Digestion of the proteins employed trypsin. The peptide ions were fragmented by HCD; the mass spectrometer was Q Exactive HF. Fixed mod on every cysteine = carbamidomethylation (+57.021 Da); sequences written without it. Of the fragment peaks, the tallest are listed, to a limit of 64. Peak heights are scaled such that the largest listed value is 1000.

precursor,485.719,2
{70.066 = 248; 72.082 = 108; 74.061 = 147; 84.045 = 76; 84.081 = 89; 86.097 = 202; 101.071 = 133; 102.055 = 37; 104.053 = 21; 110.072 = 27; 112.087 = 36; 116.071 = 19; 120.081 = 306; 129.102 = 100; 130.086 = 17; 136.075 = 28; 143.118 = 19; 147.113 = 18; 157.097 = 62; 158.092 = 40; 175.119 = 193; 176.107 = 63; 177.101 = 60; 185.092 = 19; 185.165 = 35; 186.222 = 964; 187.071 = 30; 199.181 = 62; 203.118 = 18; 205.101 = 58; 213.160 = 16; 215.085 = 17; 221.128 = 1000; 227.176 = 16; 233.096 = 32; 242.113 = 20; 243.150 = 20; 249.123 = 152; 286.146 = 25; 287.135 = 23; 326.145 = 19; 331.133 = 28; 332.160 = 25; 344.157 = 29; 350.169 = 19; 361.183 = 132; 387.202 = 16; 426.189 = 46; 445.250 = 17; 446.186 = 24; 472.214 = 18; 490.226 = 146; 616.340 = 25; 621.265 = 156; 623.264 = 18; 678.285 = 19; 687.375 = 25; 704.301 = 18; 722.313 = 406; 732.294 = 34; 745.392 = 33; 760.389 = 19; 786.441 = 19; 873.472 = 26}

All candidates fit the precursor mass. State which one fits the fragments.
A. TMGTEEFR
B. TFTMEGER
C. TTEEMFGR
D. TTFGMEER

Option B. How many b and y ions match? 2 for A, 7 for B, 1 for C and 3 for D.

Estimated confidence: 99%
Peak identities: a1+ 74.06; imm(E-H2O) 84.05; imm(E) 102.06; imm(M) 104.05; imm(R-NH3) 112.09; imm(F) 120.08; y1-NH3+ 158.09; y1+ 175.12; int EG 187.07; int TM-CO 205.10; int TM-H2O 215.09; a2+ 221.13; int TM 233.10; b2+ 249.12; y2-NH3+ 287.14; b3-H2O+ 332.16; y3-NH3+ 344.16; b3+ 350.17; y3+ 361.18; y7-H2O++ 426.19; y4-H2O+ 472.21; y4+ 490.23; y5+ 621.27; y6-H2O+ 704.30; y6+ 722.31